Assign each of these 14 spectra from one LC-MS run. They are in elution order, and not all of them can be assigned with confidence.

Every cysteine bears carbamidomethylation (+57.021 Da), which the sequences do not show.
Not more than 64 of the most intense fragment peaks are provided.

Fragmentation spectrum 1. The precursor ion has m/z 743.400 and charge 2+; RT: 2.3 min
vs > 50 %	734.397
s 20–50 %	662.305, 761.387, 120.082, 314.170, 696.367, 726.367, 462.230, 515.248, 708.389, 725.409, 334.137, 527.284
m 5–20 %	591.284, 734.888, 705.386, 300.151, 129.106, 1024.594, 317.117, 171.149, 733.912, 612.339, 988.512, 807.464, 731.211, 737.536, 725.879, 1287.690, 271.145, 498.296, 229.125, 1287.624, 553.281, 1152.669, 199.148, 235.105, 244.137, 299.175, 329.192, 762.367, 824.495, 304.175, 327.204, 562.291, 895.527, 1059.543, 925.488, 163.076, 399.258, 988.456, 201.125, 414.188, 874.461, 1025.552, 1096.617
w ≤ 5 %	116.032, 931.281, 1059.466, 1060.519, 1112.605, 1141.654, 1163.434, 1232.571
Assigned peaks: 171.15 a2, 199.15 b2, 314.17 b3, 327.20 internal-NLV, 334.14 y2, 462.23 y3, 498.30 b5, 591.28 y4, 612.34 b6, 662.31 y5, 708.39 b7-NH3, 725.41 b7, 734.40 parent-H2O²⁺, 734.89 parent-NH3²⁺, 761.39 y6, 807.46 b8-NH3, 824.50 b8, 874.46 y7, 895.53 b9, 988.51 y8, 1059.54 y9, 1152.67 b11
Sequence: VVDLANLVAEKWE
ID confidence: 0.99
Other contenders: none
Modified residues: none

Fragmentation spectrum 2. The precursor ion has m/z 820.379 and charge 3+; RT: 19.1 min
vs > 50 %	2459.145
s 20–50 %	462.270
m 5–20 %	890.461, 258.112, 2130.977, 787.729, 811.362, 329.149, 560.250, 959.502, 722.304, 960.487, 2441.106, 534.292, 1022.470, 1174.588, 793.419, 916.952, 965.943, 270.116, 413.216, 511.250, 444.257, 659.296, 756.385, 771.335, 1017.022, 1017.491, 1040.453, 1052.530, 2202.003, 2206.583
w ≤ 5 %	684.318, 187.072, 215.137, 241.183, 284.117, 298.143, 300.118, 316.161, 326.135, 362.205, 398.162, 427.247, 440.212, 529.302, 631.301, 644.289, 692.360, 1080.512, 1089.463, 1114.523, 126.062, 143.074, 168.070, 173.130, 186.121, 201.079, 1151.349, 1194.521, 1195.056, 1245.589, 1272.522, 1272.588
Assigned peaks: 258.11 b3, 329.15 b4, 362.21 y3, 398.16 b5-H2O, 511.25 b6-H2O, 534.29 y5, 644.29 b7, 692.36 y7, 787.73 parent-H3PO4³⁺, 793.42 y8, 890.46 y9, 916.95 y18-H3PO4²⁺, 965.94 y18²⁺, 1017.02 y20-H3PO4²⁺, 1022.47 y19²⁺, 1040.45 b21-H2O²⁺, 1052.53 y21-H3PO4²⁺, 1174.59 y12-H3PO4, 1194.52 y23²⁺, 1272.59 y12, 2130.98 y20, 2202.00 y21
Sequence: AGEASLDSLDEVSKS[Phospho]PTSATANTK
ID confidence: 0.75
Other contenders: AGEASLDSLDEVS[Phospho]KSPTSATANTK [0.20]
These differ only in where the modification sits.

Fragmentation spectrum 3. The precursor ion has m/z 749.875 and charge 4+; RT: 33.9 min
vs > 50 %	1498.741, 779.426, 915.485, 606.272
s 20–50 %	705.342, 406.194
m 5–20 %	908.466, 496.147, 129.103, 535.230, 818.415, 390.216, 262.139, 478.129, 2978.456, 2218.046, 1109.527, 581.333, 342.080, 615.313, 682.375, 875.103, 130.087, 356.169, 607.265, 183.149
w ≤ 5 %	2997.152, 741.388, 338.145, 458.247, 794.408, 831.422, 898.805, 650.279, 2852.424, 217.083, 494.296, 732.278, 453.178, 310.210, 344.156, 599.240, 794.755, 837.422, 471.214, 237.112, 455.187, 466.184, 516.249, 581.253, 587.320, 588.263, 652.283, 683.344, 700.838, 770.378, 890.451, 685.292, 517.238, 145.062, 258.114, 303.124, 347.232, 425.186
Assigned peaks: 390.22 b6²⁺, 406.19 y3, 650.28 b9-NH3²⁺, 779.43 b6, 1109.53 b16²⁺, 1498.74 parent²⁺, 2218.05 b16
Sequence: [Gln->pyro-Glu]-QQRRNLY[Phospho]FFFVFVFYVFILCAR
ID confidence: 0.40
Other contenders: [Gln->pyro-Glu]-QQRRNLYFFFVFVFY[Phospho]VFILCAR [0.20]
These differ only in where the modification sits.

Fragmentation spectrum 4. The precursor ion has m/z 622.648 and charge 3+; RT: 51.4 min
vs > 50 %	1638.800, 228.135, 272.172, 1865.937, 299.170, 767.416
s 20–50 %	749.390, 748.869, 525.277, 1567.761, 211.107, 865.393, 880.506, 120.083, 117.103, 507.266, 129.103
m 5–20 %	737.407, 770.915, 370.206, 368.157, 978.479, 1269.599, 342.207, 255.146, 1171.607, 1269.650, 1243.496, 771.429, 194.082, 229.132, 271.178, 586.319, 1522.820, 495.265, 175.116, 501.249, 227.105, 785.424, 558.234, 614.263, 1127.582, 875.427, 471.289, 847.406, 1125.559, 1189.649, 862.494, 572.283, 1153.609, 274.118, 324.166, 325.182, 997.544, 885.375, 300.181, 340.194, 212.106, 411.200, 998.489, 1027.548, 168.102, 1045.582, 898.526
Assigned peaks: 120.08 imm F, 175.12 y1, 211.11 b2-NH3, 228.14 b2, 255.15 y2-NH3, 271.18 a3, 272.17 y2, 299.17 b3, 370.21 b4, 525.28 y5-H3PO4, 586.32 y12-H3PO4²⁺, 748.87 y15²⁺, 767.42 y8-H3PO4, 770.92 y17-H3PO4²⁺, 865.39 y8, 875.43 y18-NH3²⁺, 880.51 y9-H3PO4, 978.48 y9, 1125.56 y10, 1171.61 y12-H3PO4, 1269.60 y12, 1567.76 y16, 1638.80 y17, 1865.94 parent
Sequence: VQAAGGLGSFLGGKPSS[Phospho]PR
ID confidence: 0.85
Other contenders: VQAAGGLGSFLGGKPS[Phospho]SPR [0.10]
These differ only in where the modification sits.
Modified residues: phosphorylation on S17

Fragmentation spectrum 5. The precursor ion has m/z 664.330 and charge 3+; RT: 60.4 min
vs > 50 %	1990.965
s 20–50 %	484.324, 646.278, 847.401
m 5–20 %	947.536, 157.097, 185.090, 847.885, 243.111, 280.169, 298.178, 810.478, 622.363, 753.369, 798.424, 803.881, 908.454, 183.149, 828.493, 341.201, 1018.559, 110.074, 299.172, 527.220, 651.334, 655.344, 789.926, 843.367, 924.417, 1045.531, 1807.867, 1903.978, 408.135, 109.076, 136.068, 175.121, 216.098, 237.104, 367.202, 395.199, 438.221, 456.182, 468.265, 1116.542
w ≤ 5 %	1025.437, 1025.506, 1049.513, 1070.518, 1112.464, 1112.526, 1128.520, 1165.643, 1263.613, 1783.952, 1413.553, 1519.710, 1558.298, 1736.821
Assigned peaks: 110.07 imm H, 157.10 a2, 175.12 y1, 185.09 b2, 216.10 internal-TGG, 243.11 internal-GGQ, 280.17 b3-H2O, 298.18 b3, 367.20 b4-H2O, 484.32 y4, 651.33 y5, 753.37 y14²⁺, 798.42 y16-H3PO4²⁺, 803.88 y15²⁺, 810.48 y8-H3PO4, 847.40 y16²⁺, 908.45 y8, 947.54 y9-H3PO4, 1018.56 y10-H3PO4, 1045.53 y9, 1116.54 y10, 1165.64 y11-H3PO4, 1263.61 y11, 1903.98 y18, 1990.97 parent
Sequence: SPLSTGGQFAHGLSS[Phospho]PVLR
ID confidence: 0.90
Other contenders: SPLSTGGQFAHGLS[Phospho]SPVLR [0.10]
These differ only in where the modification sits.
Modified residues: phosphorylation on S15

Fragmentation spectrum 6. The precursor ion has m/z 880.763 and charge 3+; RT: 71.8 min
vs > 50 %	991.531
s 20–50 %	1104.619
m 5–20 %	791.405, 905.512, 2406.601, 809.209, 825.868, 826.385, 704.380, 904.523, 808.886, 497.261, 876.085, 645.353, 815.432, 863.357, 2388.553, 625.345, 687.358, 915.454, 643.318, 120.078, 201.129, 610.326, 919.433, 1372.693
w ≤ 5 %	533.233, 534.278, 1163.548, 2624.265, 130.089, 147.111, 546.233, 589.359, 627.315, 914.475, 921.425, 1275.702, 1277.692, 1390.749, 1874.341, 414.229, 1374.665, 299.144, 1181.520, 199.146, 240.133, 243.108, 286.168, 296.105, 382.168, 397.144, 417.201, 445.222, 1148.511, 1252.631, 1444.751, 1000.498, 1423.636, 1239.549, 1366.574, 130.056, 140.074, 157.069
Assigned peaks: 147.11 y1, 199.15 b2, 240.13 internal-PAA, 243.11 internal-ANG, 414.23 b4, 589.36 y5, 687.36 y6-NH3, 704.38 y6, 791.41 y7, 914.48 b9-H3PO4, 991.53 y9, 1104.62 y10, 1275.70 y12, 1372.69 y13-NH3
Sequence: VVSQTQTST[Phospho]PAANGNISLSDLETVK
ID confidence: 0.50
Other contenders: VVSQTQTS[Phospho]TPAANGNISLSDLETVK [0.20]; VVSQTQT[Phospho]STPAANGNISLSDLETVK [0.10]; VVSQT[Phospho]QTSTPAANGNISLSDLETVK [0.05]
These differ only in where the modification sits.

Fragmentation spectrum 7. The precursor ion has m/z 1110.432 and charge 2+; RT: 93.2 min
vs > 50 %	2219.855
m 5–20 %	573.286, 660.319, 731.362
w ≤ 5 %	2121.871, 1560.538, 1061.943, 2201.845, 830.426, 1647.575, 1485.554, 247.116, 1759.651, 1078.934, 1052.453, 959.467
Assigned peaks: 573.29 y5, 660.32 y6, 731.36 y7, 830.43 y8, 959.47 y9, 1485.55 y13, 1560.54 b15, 1647.58 b16, 2219.86 parent
Sequence: M[Oxidation]VGSAGSES[Phospho]DDEEVASPEAEK
ID confidence: 0.75
Other contenders: M[Oxidation]VGSAGS[Phospho]ESDDEEVASPEAEK [0.05]; M[Oxidation]VGS[Phospho]AGSESDDEEVASPEAEK [0.05]
These differ only in where the modification sits.

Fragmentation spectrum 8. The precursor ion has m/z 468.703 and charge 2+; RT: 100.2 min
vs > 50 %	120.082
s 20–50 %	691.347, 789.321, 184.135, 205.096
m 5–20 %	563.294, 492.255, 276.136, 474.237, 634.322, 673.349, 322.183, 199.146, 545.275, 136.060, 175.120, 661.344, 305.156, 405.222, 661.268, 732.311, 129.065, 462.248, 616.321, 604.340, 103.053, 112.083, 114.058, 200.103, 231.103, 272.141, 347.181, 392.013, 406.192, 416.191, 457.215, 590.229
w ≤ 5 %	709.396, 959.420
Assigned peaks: 120.08 imm F, 129.07 internal-GA, 175.12 y1, 200.10 internal-GAA, 205.10 b2, 276.14 b3, 305.16 y2-NH3, 322.18 y2, 405.22 y3-H3PO4, 416.19 b5-H2O, 492.26 y4-H3PO4, 563.29 y5-H3PO4, 590.23 y4, 634.32 y6-H3PO4, 661.27 y5, 691.35 y7-H3PO4, 732.31 y6, 789.32 y7
Sequence: FGAAST[Phospho]FR
ID confidence: 0.85
Other contenders: FGAAS[Phospho]TFR [0.10]
These differ only in where the modification sits.
Modified residues: phosphorylation on T6

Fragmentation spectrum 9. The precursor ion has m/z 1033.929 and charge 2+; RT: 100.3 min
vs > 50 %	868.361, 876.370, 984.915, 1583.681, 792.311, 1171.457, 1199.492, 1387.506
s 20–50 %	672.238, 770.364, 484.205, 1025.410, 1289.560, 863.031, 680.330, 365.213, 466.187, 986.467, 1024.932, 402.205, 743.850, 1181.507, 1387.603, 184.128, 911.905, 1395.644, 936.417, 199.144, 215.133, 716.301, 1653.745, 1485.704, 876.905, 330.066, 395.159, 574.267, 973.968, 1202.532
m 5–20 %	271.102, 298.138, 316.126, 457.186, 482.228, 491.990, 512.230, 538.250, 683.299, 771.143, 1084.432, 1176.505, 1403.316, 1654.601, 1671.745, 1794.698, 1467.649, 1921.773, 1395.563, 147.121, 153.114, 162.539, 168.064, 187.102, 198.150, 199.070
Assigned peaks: 395.16 b4-H2O, 402.21 y4-H3PO4, 466.19 b5-H2O, 484.21 b5, 574.27 y6-H3PO4, 672.24 y6, 680.33 b7, 770.36 y8-H3PO4, 868.36 y8, 876.37 y17²⁺, 911.91 y18²⁺, 986.47 y10-H3PO4, 1024.93 parent-H2O²⁺, 1025.41 parent-NH3²⁺, 1084.43 y10, 1171.46 y11, 1181.51 b12-H2O, 1199.49 b12, 1202.53 y12-H3PO4, 1289.56 y13-H3PO4, 1395.64 b14, 1485.70 y15-H3PO4, 1583.68 y15, 1653.75 y17-H3PO4
Sequence: EDAPAPVSESSEPVGDSS[Phospho]AR
ID confidence: 0.55
Other contenders: EDAPAPVSESSEPVGDS[Phospho]SAR [0.45]
These differ only in where the modification sits.

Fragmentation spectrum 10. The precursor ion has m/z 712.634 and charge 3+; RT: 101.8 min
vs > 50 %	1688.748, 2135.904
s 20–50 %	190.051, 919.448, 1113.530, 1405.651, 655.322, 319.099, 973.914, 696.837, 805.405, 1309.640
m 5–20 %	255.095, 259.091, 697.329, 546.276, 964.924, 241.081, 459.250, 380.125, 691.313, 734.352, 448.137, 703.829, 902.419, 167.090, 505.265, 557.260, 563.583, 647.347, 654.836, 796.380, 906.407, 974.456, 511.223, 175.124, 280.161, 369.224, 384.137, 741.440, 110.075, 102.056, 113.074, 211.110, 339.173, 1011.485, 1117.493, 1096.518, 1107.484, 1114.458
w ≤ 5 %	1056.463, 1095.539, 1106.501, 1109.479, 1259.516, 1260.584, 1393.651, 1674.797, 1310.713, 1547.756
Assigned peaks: 102.06 imm E, 190.05 b1, 241.08 internal-EE-H2O, 255.10 b2-CH4SO, 259.09 internal-EE, 319.10 b2, 384.14 b3-CH4SO, 448.14 b3, 459.25 y3, 546.28 y4, 557.26 y10²⁺, 655.32 y12²⁺, 696.84 y13-H3PO4²⁺, 734.35 y6, 805.41 y7, 902.42 y8-NH3, 919.45 y8, 964.92 y17-H2O²⁺, 973.91 y17²⁺, 1113.53 y10, 1309.64 y12, 1688.75 y15
Sequence: [Acetyl]-M[Oxidation]EEPTT[Phospho]PVGHNASTSHFR
ID confidence: 0.98
Other contenders: none
Modified residues: acetylation on the N-terminus, oxidation on M1 and phosphorylation on T6

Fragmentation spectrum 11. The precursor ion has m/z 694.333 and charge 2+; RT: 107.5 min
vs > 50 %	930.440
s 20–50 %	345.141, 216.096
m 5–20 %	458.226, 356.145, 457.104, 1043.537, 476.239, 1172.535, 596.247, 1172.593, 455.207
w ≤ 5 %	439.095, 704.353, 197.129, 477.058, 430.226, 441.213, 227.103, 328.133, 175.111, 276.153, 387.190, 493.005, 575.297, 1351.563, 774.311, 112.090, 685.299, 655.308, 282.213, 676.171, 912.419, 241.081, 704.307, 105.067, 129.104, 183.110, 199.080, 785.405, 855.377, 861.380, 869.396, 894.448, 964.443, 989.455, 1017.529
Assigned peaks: 129.10 y1-H2O, 216.10 b2, 227.10 internal-PE, 276.15 y2, 345.14 b3, 356.15 internal-PEE, 387.19 y3-H2O, 458.23 b4, 476.24 y4, 575.30 y5, 704.35 y6, 912.42 b8, 930.44 y8, 1043.54 y9
Sequence: SQEIPEEVAEEK
ID confidence: 0.99
Other contenders: none
Modified residues: none

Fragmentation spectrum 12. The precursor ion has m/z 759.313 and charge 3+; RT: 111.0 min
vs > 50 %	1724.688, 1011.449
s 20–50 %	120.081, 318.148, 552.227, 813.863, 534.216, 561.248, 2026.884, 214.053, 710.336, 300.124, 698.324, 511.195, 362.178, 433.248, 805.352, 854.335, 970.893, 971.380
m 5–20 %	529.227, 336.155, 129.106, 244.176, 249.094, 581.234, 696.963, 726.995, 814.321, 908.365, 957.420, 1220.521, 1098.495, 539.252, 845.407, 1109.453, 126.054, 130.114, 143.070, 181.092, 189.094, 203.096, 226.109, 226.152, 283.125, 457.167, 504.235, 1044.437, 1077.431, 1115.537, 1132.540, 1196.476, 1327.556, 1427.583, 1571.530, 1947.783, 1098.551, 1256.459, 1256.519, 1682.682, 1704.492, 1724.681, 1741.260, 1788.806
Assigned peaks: 120.08 imm F, 318.15 b3-H2O, 336.16 b3, 504.24 y5, 529.23 internal-PSDTQ, 534.22 b5-H2O, 552.23 b5, 698.32 y7, 813.86 y16-H3PO4²⁺, 814.32 y15²⁺, 845.41 y8, 854.34 y16-NH3²⁺, 970.89 y18²⁺, 1011.45 y10-H3PO4, 1044.44 y19²⁺, 1098.50 y11-H3PO4, 1109.45 y10, 1196.48 y11, 1724.69 y16
Sequence: STFSEPSDTQSPS[Phospho]FHGNAGDK
ID confidence: 0.60
Other contenders: STFSEPSDTQS[Phospho]PSFHGNAGDK [0.30]
These differ only in where the modification sits.

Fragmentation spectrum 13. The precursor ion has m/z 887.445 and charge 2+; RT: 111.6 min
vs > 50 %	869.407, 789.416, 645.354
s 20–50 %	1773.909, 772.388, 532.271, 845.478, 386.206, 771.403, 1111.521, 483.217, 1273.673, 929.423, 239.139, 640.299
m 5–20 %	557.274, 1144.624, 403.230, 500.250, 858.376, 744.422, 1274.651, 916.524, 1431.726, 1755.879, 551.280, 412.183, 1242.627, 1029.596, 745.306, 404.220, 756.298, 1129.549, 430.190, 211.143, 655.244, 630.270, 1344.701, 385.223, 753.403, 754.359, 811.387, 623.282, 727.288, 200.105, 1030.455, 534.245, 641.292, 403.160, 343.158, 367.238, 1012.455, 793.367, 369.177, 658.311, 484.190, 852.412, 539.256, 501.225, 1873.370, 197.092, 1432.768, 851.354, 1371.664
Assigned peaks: 197.09 b2-H2O, 200.11 internal-AQ, 343.16 b3, 386.21 y3-NH3, 403.23 y3, 412.18 b4-H2O, 430.19 b4, 483.22 b5-H2O, 501.23 b5, 532.27 y4, 630.27 b6, 645.35 y5, 727.29 b7-H2O, 744.42 y6, 745.31 b7, 771.40 y14-H2O²⁺, 845.48 y7, 858.38 b8, 916.52 y8, 929.42 b9, 1012.46 b10-H2O, 1029.60 y9, 1030.46 b10, 1111.52 b11-H2O, 1129.55 b11, 1144.62 y10, 1242.63 b12, 1273.67 y11, 1344.70 y12, 1371.66 b13, 1431.73 y13
Sequence: [Acetyl]-TAQSAEDLATVLEQQK
ID confidence: 0.99
Other contenders: none
Modified residues: acetylation on the N-terminus

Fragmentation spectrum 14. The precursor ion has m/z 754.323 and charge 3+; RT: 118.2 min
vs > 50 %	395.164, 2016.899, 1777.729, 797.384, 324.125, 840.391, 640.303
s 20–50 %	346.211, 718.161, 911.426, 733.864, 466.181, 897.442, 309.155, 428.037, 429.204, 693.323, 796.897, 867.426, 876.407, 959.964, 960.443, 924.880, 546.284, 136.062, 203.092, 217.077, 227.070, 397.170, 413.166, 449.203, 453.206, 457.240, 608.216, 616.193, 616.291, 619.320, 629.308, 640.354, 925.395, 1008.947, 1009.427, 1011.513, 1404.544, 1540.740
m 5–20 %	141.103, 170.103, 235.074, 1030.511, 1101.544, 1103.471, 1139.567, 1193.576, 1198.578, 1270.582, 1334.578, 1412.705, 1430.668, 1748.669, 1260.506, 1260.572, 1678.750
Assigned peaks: 227.07 b2-H2O, 324.13 b3-H2O, 346.21 y3, 413.17 b4, 449.20 y8²⁺, 457.24 y4-H2O, 546.28 y5, 693.32 y6, 733.86 y13²⁺, 797.38 y15-NH3²⁺, 840.39 y7, 911.43 y18-H3PO4²⁺, 959.96 y19-H3PO4²⁺, 1008.95 y19²⁺, 1404.54 b14-NH3, 1777.73 y16, 2016.90 y19
Sequence: EDPAAS[Phospho]GSGNRELGFM[Oxidation]AEQAK
ID confidence: 0.85
Other contenders: EDPAASGS[Phospho]GNRELGFM[Oxidation]AEQAK [0.10]
These differ only in where the modification sits.
Modified residues: phosphorylation on S6 and oxidation on M16

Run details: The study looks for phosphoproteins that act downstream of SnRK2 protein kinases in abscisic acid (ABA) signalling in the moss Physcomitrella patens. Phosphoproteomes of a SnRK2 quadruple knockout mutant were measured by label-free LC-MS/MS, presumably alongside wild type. Experimental condition: organism: Physcomitrella patens. Cleaved with trypsin. Analysis was carried out on TripleTOF 5600.